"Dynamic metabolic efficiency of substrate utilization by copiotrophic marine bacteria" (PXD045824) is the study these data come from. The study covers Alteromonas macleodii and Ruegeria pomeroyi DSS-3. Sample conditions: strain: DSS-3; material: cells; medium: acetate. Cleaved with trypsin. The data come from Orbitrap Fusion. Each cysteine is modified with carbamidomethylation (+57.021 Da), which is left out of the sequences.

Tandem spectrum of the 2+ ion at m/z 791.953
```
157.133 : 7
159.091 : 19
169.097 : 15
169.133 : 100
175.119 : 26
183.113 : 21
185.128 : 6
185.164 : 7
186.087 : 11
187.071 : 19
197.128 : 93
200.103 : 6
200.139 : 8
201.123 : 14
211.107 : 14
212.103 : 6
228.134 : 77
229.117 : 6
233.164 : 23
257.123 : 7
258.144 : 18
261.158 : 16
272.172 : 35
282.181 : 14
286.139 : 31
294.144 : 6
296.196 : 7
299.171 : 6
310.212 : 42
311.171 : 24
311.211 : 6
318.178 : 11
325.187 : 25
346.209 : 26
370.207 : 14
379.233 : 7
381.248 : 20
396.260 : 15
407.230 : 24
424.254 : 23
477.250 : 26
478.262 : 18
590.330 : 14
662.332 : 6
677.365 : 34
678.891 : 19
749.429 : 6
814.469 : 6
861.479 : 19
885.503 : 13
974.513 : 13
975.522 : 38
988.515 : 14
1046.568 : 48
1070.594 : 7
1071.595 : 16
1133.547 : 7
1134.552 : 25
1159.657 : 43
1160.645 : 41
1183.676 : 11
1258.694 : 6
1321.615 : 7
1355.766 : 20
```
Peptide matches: {"LNPVLANALSLMAQK": 0.99}
Calculated mass: 1581.8912 Da
Explained intensity: 45%
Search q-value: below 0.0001
Stretches of unproven order: L1-N2, A8-L9, A13-K15
Identified fragments: 228.134 [b2] | 1046.568 [y10] | 1159.657 [y11] | 310.212 [int PVL] | 975.522 [y9] | 677.365 [y6] | 346.209 [y3] | 477.250 [y4] | 325.187 [b3] | 311.171 [int NPV] | 407.230 [b4-NH3] | 424.254 [b4] | 381.248 [int PVLA] | 1355.766 [y13] | 861.479 [y8] | 258.144 [y2-NH3] | 396.260 [a4] | 590.330 [y5] | 211.107 [b2-NH3] | 370.207 [int LANA] | 200.139 [a2] | 257.123 [int ANA] | 1258.694 [y12] | 299.171 [int LAN]